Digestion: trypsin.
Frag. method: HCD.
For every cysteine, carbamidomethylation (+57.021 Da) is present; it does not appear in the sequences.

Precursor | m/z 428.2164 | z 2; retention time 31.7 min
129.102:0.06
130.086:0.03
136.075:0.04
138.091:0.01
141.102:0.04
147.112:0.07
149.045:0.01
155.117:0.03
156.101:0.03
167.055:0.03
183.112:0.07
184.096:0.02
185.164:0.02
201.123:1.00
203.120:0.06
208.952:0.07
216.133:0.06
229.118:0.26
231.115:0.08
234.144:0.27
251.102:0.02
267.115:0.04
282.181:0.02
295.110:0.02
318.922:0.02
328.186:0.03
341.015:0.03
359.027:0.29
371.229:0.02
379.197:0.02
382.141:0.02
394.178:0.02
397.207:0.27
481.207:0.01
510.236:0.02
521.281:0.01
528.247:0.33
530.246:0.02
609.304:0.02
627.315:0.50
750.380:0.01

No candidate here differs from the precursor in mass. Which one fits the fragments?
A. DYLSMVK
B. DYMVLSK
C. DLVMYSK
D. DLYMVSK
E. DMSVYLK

Choice C (DLVMYSK).

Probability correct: 99%
Identified fragments: 147.112 y1 +K; 234.144 y2 +S; 397.207 y3 +Y; 528.247 y4 +M; 627.315 y5 +V; 229.118 b2 +DL; 328.186 b3 +V; 129.102 y1-H2O; 130.086 y1-NH3; 216.133 y2-H2O; 379.197 y3-H2O; 510.236 y4-H2O; 609.304 y5-H2O; 201.123 a2; 203.120 internal VM-CO; 231.115 internal VM; 251.102 internal YS; 267.115 internal MY-CO; 295.110 internal MY; 382.141 internal MYS; 394.178 internal VMY; 481.207 internal VMYS; 136.075 imm(Y)